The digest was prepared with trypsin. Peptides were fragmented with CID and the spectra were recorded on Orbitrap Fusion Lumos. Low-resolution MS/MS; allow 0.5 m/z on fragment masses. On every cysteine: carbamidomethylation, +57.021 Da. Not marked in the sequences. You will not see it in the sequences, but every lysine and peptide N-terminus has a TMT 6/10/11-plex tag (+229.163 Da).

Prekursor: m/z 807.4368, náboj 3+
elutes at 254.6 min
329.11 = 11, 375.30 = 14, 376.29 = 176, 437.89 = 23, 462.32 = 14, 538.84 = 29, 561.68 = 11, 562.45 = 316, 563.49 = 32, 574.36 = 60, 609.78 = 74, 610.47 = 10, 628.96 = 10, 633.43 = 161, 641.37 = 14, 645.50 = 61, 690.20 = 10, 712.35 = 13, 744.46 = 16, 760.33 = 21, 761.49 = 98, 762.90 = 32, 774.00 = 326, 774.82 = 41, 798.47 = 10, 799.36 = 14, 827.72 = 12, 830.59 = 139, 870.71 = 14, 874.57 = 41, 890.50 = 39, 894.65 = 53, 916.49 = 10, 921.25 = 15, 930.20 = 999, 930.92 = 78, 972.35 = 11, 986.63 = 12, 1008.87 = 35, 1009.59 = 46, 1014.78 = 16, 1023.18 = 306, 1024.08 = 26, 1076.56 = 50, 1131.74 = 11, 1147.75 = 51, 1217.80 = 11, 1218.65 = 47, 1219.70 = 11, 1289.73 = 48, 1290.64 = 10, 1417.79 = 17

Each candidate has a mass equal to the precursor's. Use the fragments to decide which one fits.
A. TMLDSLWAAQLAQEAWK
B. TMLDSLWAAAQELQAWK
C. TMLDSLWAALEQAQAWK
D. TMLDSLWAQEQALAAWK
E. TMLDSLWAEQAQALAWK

Choose B, TMLDSLWAAAQELQAWK. Matched b and y fragment ions: 10 for A, 15 for B, 10 for C, 8 for D and 8 for E.

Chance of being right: 99%
Assignments: y1 376.29, y2 562.45, y3 633.43, y4 761.49, y5 874.57, y5++ 437.89, b2 462.32, b6 890.50, b7 1076.56, b7++ 538.84, b8 1147.75, b8++ 574.36, b9 1218.65, b9++ 609.78, b10 1289.73, b10++ 645.50, b11 1417.79, b12++ 774.00, b13++ 830.59, b14++ 894.65, b15++ 930.20, b16++ 1023.18, y2 isotope 563.49, b9 isotope 1219.70, b10 isotope 1290.64